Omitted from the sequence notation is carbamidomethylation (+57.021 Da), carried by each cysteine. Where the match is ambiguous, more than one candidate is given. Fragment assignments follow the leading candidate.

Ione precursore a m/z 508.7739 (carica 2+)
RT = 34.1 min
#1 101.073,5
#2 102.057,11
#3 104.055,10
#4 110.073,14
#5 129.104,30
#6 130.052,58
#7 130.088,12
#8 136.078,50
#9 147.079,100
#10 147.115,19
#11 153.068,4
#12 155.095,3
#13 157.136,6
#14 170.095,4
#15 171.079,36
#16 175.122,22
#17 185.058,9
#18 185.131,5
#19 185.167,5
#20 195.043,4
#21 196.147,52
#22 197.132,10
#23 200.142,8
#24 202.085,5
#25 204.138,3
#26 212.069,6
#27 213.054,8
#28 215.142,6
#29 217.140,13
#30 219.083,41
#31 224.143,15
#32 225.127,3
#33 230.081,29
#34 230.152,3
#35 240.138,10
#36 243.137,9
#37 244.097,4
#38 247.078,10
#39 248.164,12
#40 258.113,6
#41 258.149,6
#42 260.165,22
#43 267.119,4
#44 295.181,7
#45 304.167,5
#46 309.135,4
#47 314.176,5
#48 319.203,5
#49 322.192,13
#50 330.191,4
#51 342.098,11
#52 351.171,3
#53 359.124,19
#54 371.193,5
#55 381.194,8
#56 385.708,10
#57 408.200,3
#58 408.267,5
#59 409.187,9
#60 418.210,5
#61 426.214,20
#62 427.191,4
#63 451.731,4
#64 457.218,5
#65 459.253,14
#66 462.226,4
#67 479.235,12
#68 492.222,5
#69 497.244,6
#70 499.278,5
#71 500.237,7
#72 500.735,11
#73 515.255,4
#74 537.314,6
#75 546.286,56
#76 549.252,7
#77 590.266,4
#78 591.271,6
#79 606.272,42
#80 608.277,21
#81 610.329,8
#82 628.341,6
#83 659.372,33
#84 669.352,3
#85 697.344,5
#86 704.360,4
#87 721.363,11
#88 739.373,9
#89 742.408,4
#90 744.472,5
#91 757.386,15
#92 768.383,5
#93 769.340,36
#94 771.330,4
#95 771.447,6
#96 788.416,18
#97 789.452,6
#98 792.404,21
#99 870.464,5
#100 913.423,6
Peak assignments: 147.08 [y1], 130.05 [y1-NH3], 260.17 [y2], 757.39 [b7], 102.06 [a1], 240.14 [b2-H2O], 243.14 [y2-NH3], 739.37 [b7-H2O], 610.33 [b6-H2O], 497.24 [b5-H2O], 628.34 [b6], 258.11 [internal-GEA], 258.15 [b2], 101.07 [imm Q], 870.46 [b8], 314.18 [internal-EAI], 427.19 [b4-NH3], 515.26 [b5], 230.15 [a2]
Possible peptides:
1. EKGEAIEIQ, leaning, 75%
2. KEGEAIEIQ, doubtful, 20%
Observed mass: 1015.533 Da
Probably co-isolated: DNELSHFR (2+), giving 175.12 [y1], 230.08 [b2], 322.19 [y2], 359.12 [b3], 459.25 [y3], 546.29 [y4], 659.37 [y5], 788.42 [y6]

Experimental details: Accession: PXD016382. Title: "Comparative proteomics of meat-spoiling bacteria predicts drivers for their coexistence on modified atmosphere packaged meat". Sample conditions: material: bacterial cells; medium: meat simulation medium; time: exponential growth phase. Digestion enzyme: trypsin. MS/MS on Q Exactive HF-X, fragmentation by HCD.